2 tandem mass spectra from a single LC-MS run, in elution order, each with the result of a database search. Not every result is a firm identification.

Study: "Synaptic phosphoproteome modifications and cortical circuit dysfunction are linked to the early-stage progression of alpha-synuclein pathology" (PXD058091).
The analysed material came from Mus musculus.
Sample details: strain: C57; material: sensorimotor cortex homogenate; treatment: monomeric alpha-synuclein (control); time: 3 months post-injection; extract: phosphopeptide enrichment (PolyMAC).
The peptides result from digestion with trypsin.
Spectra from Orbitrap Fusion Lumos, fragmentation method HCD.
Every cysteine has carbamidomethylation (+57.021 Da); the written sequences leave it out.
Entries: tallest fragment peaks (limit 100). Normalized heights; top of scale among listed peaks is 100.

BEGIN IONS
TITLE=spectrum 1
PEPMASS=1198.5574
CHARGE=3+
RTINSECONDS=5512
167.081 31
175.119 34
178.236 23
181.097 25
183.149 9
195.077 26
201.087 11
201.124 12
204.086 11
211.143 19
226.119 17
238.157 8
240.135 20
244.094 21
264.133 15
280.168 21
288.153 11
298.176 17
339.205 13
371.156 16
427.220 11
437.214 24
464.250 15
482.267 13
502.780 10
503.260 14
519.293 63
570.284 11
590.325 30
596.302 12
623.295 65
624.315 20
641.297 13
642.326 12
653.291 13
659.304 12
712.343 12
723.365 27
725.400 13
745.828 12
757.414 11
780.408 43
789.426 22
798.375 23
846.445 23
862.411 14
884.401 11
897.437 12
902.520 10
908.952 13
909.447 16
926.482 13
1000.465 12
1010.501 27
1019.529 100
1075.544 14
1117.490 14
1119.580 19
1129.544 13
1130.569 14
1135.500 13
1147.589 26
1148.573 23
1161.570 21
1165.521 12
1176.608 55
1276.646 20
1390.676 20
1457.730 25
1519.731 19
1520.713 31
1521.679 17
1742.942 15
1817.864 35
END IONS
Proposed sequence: AESTSS[Phospho]ISSTNSLSAATTPTVENEQPSLVWFDR via the M+1 peak (very weak, 15%); else AESTSSISSTNSLSAATT[Phospho]PTVENEQPSLVWFDR via the M+1 peak (very weak, 15%); else AESTS[Phospho]SISSTNSLSAATTPTVENEQPSLVWFDR via the M+1 peak (very weak, 15%); else AESTSSIS[Phospho]STNSLSAATTPTVENEQPSLVWFDR via the M+1 peak (very weak, 10%)
The peaks do not settle the modification site.
Peak assignments under the best match:
175.119: y1
201.087: b2
280.168: internal PTV-H2O
298.176: internal PTV
371.156: b4-H2O
427.220: internal PTVE
437.214: y3
623.295: y4
908.952: y15(2+)
909.447: y15(2+) isotope
1019.529: y8
1130.569: y9-NH3
1147.589: y9
1276.646: y10
1390.676: y11
1519.731: y12

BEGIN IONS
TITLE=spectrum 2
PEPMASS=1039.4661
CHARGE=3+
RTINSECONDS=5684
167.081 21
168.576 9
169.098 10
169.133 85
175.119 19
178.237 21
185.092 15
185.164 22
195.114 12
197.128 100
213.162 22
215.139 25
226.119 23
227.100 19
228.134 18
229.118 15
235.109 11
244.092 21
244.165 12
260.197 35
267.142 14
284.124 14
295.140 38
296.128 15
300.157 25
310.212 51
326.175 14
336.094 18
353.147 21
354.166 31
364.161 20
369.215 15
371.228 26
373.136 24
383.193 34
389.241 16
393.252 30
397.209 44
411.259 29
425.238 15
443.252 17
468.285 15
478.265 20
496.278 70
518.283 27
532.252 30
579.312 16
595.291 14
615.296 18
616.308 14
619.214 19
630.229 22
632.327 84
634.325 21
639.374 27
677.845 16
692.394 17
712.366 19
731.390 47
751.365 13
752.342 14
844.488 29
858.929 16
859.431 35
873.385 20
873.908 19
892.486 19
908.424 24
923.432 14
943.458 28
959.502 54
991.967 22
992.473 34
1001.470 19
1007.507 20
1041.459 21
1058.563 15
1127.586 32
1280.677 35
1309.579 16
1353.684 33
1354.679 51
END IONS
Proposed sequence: ADLPVITIDPAS[Phospho]PQS[Phospho]PES[Phospho]VDLVNEELK (weak, 60%); else ADLPVIT[Phospho]IDPASPQS[Phospho]PES[Phospho]VDLVNEELK (very weak, 10%); else ADLPVIT[Phospho]IDPAS[Phospho]PQSPES[Phospho]VDLVNEELK (very weak, 10%); else ADLPVIT[Phospho]IDPAS[Phospho]PQS[Phospho]PESVDLVNEELK (very weak, 5%)
The peaks do not settle the modification site.
Peak assignments under the best match:
260.197: y2
284.124: internal DPA
300.157: b3
310.212: internal LPV
336.094: internal PAS[Phospho]
369.215: a4
371.228: y3-H2O
373.136: internal NEE
389.241: y3
397.209: b4
411.259: internal PVIT
425.238: internal DLPV
443.252: internal ITID
468.285: a5
478.265: b5-H2O
496.278: b5
518.283: y4
615.296: y5-NH3
619.214: internal PQS[Phospho]PE
632.327: y5
639.374: internal PVITID
692.394: b7-H2O
731.390: y6
844.488: y7
959.502: y8
1353.684: y12-H3PO4
1354.679: y12-H3PO4 isotope